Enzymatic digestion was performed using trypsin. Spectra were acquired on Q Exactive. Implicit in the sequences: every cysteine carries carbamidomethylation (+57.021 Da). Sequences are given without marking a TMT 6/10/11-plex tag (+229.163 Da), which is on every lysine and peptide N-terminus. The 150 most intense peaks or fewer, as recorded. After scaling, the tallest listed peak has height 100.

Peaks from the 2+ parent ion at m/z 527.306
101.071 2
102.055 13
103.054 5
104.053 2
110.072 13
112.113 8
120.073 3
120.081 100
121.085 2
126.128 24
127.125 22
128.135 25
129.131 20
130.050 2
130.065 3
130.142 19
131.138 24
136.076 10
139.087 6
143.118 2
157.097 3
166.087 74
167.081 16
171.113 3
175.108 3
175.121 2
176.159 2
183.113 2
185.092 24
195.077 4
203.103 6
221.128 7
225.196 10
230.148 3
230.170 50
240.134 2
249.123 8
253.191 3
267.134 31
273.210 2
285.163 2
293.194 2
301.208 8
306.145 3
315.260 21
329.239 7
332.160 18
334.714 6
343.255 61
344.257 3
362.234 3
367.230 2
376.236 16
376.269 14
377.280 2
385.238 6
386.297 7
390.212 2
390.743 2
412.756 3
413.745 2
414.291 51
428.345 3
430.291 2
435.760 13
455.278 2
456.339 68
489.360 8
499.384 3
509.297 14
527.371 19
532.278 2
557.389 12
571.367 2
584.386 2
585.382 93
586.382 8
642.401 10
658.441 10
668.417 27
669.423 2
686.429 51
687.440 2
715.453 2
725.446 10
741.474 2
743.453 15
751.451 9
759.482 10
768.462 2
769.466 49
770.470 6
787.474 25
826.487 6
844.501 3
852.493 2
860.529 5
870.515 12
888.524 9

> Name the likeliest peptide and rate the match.
1. ILETTTF, probability 0.98

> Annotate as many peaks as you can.
immonium E at 102.055; immonium F at 120.081; immonium F isotope at 121.085; tag reporter at 126.128; tag reporter at 127.125; tag reporter at 128.135; tag reporter at 129.131; tag reporter at 130.142; tag reporter at 131.138; y1 at 166.087; int TT-CO at 175.108; int TT-H2O at 185.092; int TT at 203.103; tag ion at 230.170; y2-H2O at 249.123; y2 at 267.134; a1 at 315.260; b1 at 343.255; b1 isotope at 344.257; a2 at 428.345; b2 at 456.339; a3 at 557.389; b3 at 585.382; b3 isotope at 586.382; b4-H2O at 668.417; b4-H2O isotope at 669.423; b4 at 686.429; a5 at 759.482; b5-H2O at 769.466; b5-H2O isotope at 770.470; b5 at 787.474; a6 at 860.529; b6-H2O at 870.515; b6 at 888.524

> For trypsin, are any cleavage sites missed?
None were missed.

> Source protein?
UDP-glucose:glycoprotein glucosyltransferase 1 (Uggt1, Q6P5E4), residues 659 to 665.